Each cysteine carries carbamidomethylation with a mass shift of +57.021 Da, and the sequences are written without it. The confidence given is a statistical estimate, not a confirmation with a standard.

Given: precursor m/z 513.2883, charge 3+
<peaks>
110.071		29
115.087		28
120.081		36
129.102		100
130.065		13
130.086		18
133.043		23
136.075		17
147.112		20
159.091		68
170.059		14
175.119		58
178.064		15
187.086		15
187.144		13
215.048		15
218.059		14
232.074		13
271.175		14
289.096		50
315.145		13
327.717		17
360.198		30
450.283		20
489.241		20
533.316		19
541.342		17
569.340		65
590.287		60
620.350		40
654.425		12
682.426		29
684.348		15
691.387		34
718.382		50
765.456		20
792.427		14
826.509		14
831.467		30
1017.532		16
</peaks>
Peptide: IIRGELTASM[+15.9949]FKR (confidence 0.90)
Chemical formula: C67H116N20O19S
Intensity explained: 33%
Bonds covered: 5 of 12
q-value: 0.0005
Order taken from the database: I1-E5, T7-A8, S9-M10, F11-K12
Ion assignments: 175.119 -> y_1, 450.283 -> y_3, 684.348 -> y_5, 569.340 -> b_5, 682.426 -> b_6, 533.316 -> y_4-CH4SO, 620.350 -> y_5-CH4SO, 691.387 -> y_6-CH4SO, 765.456 -> b_7-H2O, 541.342 -> a_5, 654.425 -> a_6, 120.081 -> immonium F

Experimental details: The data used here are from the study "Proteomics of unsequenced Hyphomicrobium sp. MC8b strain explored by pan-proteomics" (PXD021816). Species of origin: Hyphomicrobium sp. MC8b. Experimental condition: strain: MC8b; material: cells; medium: mineral minimal medium; time: exponential phase; genome: PRJEB40967. enzyme=trypsin. Instrument used: Q Exactive HF.